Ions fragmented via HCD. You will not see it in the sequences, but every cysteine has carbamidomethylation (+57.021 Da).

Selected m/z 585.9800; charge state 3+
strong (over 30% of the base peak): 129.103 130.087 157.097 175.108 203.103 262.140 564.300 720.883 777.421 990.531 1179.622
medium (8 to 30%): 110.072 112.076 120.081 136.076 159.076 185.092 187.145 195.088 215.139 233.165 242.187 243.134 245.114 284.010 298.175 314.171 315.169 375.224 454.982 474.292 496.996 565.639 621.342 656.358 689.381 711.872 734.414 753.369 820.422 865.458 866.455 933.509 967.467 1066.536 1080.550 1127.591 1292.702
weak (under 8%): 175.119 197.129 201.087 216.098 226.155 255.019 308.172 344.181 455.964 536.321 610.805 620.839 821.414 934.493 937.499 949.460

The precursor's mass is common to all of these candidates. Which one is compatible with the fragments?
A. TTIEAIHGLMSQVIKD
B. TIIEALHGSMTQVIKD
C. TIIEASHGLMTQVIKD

A. Totals of matched b and y ions: 14 for A, 4 for B and 4 for C.

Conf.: 99%
Peak annotations:
m/z 262.140: y2+ +KD
m/z 375.224: y3+ +I
m/z 474.292: y4+ +V
m/z 689.381: y6+ +SQ
m/z 820.422: y7+ +M
m/z 933.509: y8+ +L
m/z 990.531: y9+ +G
m/z 1127.591: y10+ +H
m/z 564.300: y10++
m/z 620.839: y11++ +I
m/z 656.358: y12++ +A
m/z 720.883: y13++ +E
m/z 777.421: y14++ +I
m/z 203.103: b2+ +TT
m/z 245.114: y2-NH3+
m/z 711.872: y13-H2O++
m/z 185.092: b2-H2O+
m/z 298.175: b3-H2O+
m/z 175.108: a2+
m/z 187.145: internal-TI-CO
m/z 195.088: internal-HG
m/z 197.129: internal-TI-H2O
m/z 201.087: internal-EA
m/z 215.139: internal-TI
m/z 216.098: internal-SQ
m/z 242.187: internal-IK
m/z 243.134: internal-IE
m/z 308.172: internal-IHG
m/z 314.171: internal-IEA
m/z 315.169: internal-SQV
m/z 344.181: internal-TIE
m/z 110.072: immonium H